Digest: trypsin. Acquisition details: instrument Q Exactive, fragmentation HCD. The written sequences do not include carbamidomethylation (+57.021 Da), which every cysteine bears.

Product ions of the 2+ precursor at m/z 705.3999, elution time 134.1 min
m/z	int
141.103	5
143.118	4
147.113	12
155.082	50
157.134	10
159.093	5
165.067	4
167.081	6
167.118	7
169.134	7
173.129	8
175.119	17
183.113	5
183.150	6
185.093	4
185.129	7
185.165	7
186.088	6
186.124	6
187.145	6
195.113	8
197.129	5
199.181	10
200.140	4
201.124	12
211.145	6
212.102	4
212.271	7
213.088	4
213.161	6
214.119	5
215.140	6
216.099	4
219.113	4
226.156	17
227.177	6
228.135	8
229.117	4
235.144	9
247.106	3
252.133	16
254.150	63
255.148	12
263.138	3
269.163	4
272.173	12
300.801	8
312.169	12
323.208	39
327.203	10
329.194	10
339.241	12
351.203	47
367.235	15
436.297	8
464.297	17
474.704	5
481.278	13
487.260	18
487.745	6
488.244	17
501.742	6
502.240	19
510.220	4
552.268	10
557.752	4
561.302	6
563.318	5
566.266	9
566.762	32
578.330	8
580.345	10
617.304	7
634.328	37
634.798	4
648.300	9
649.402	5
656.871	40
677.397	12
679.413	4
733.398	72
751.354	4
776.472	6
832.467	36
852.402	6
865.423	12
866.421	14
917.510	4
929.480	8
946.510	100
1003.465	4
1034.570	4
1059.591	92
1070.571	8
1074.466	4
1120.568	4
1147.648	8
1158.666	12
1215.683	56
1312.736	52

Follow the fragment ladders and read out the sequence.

In neutral form, the 2+ precursor at m/z 705.3999 has a mass of 1408.785 Da.

y series from the C-terminal end, starting value H2O + H+ (19.018):
y1 175.119: +156.101 = R
y2 272.173: +97.054 = P
y3 329.194: +57.021 = G
y5 487.260: +158.066 = possibly A + S, or G + T
y6 634.328: +147.068 = F
y7 733.398: +99.070 = V
y8 832.467: +99.069 = V
y9 946.510: +114.043 = N
y10 1059.591: +113.081 = L/I
y11 1158.666: +99.075 = V
y12 1215.683: +57.017 = G
y13 1312.736: +97.053 = P
The whole peptide (MH+) lies 97.06 above the last y ion, matching P

b-ion series, N-terminus onward, starting at 1.007 (a proton):
b2 195.113: +194.106 = maybe P + P
b3 252.133: +57.020 = G
b4 351.203: +99.070 = V
b6 578.330: +227.127 = possibly A + R, or L/I + N, or Q + V
b7 677.397: +99.067 = V
b8 776.472: +99.075 = V

So far the sequence reads PPGVLNVVF(158.066 Da)GPR, with masses in place of the unread parts. L = Leu or Ile.

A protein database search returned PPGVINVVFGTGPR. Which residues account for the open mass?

GT accounts for the 158.066 gap (calc. 158.069).
The peptide's calculated mass is 1408.783 Da.

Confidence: confident, 99%
Fragment ions: internal PG at 155.082 | a2 at 167.118 | y1 at 175.119 | internal VI-CO at 185.165 | internal NV-CO at 186.124 | b2 at 195.113 | internal IN-CO at 200.140 | internal VI at 213.161 | internal NV at 214.119 | internal GTG at 216.099 | internal IN at 228.135 | b3 at 252.133 | internal PGV at 254.150 | y2-NH3 at 255.148 | y2 at 272.173 | y3-NH3 at 312.169 | a4 at 323.208 | internal VIN at 327.203 | y3 at 329.194 | b4 at 351.203 | internal PGVI at 367.235 | internal PGVIN at 481.278 | y5 at 487.260 | b6-NH3 at 561.302 | b6 at 578.330 | internal PGVINV at 580.345 | y6-NH3 at 617.304 | y6 at 634.328 | a7 at 649.402 | y13^2 at 656.871 | b7 at 677.397 | y7 at 733.398 | b8 at 776.472 | y8 at 832.467 | y9-NH3 at 929.480 | y9 at 946.510 | y10 at 1059.591 | y11 at 1158.666 | y12 at 1215.683 | y13 at 1312.736